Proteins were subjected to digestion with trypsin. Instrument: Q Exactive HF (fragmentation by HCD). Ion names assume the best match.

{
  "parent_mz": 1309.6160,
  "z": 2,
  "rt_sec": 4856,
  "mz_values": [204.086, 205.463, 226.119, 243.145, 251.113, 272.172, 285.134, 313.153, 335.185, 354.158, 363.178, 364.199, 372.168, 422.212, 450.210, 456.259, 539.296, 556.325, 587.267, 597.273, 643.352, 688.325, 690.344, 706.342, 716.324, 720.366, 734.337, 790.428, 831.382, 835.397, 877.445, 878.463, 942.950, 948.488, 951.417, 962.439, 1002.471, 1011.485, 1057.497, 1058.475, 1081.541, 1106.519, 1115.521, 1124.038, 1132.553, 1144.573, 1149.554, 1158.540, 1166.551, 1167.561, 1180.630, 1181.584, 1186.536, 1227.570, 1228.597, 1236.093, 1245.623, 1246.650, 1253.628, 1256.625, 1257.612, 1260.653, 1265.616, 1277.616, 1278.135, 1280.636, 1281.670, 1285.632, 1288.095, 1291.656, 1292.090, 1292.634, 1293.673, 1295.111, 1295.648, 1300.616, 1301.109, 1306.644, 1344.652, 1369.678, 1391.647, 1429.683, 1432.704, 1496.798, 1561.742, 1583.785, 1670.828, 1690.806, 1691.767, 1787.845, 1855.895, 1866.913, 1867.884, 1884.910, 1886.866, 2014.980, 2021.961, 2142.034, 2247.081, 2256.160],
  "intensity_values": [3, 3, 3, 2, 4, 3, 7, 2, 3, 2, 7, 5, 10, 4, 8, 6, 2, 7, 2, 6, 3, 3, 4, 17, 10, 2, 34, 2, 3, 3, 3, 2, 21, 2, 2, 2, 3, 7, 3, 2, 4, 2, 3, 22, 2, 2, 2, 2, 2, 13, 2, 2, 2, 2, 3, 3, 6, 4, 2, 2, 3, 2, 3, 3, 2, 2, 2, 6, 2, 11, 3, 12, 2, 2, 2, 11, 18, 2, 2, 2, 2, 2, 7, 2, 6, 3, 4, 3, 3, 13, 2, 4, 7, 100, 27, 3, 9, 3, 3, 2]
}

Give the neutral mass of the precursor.
2617.217 Da, where the mass equals 2 times (m/z − 1.00728).

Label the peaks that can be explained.
556.325  y6
643.352  y7 +S
790.428  y8 +F
877.445  y9 +S
1081.541  y11 +GF
1228.597  y12 +F
1285.632  y13 +G
1432.704  y14 +F
1561.742  y15 +E
1690.806  y16 +E
1787.845  y17 +P
1884.910  y18 +P
942.950  y18++
2021.961  y19 +H
1011.485  y19++
2247.081  y21 +PQ
1124.038  y21++
1167.561  y22++ +S
1236.093  y23++ +H
285.134  b2 +FH
372.168  b3 +S
597.273  b5 +PQ
734.337  b6 +H
831.382  b7 +P
1057.497  b9 +PE
1186.536  b10 +E
539.296  y6-NH3
1866.913  y18-H2O
1867.884  y18-NH3
1002.471  y19-H2O++
1115.521  y21-NH3++
1158.540  y22-H2O++
1227.570  y23-NH3++
354.158  b3-H2O
716.324  b6-H2O
706.342  a6
1300.616  parent-H2O++
1301.109  parent-NH3++
226.119  PQ internal
313.153  SPQ internal
363.178  PQH internal
450.210  HSPQ internal

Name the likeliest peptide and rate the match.
FHSPQHPPEEFGFGFSFSPGGGIR (0.99)